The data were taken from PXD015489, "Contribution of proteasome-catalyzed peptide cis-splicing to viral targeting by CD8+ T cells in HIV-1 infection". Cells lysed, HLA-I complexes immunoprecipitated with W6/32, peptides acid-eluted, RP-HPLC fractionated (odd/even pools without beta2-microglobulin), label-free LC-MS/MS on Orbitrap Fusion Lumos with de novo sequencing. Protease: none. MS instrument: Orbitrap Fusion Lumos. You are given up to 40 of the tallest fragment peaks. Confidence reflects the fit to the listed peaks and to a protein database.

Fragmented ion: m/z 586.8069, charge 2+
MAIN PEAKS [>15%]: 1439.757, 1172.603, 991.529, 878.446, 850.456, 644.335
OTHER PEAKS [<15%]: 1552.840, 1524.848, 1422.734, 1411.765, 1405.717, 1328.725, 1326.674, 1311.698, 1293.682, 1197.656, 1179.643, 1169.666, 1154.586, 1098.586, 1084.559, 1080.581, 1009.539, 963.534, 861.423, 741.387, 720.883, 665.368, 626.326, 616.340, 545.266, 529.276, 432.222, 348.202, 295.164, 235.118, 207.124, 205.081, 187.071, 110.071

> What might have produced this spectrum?
- REATSVPHIY: secure, 99%

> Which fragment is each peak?
b8 878.446 | precursor 1172.603 | b6 644.335 | b9 991.529 | a8 850.456 | b7 741.387 | y4 529.276 | a9 963.534 | a6 616.340 | int PH 235.118 | y2 295.164 | int PH-CO 207.124 | b6-H2O 626.326 | b5 545.266 | b8-NH3 861.423 | y3 432.222 | int PHI 348.202 | Imm-H 110.071

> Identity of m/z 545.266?
Assignment for m/z 545.266: b5, i.e. the first 5 residues (REATS), charge 1+.

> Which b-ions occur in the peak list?
b5, b6, b7, b8 and b9.

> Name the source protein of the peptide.
Thioredoxin reductase 2, mitochondrial (TXNRD2, Q9NNW7), residues 346 to 355.